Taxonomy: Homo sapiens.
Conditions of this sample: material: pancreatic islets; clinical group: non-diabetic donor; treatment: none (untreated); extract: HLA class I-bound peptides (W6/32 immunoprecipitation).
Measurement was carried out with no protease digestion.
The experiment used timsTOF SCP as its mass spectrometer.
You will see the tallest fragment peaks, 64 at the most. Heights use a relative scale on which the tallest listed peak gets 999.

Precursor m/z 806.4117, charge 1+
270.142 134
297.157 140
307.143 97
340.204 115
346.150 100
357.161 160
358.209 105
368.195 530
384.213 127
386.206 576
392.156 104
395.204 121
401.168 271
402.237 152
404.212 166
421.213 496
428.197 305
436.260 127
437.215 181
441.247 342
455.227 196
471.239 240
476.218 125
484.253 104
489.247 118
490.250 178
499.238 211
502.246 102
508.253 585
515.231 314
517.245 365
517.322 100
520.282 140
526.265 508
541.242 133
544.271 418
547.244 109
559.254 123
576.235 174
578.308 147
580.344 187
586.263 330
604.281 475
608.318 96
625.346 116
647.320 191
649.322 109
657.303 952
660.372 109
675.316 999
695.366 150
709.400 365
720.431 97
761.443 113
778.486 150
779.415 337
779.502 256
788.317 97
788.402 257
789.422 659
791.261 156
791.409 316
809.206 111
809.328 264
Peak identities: 358.21 a4; 368.20 b4-H2O; 386.21 b4; 421.21 y4; 489.25 a5; 499.24 b5-H2O; 517.25 b5; 586.26 b6-H2O; 604.28 b6; 647.32 a7; 657.30 b7-H2O; 675.32 b7; 788.40 parent-H2O
Candidate sequences:
1. AVSQMSAL, 70%
2. GAASVMSAL, 15%
3. SLANMSAI, 10%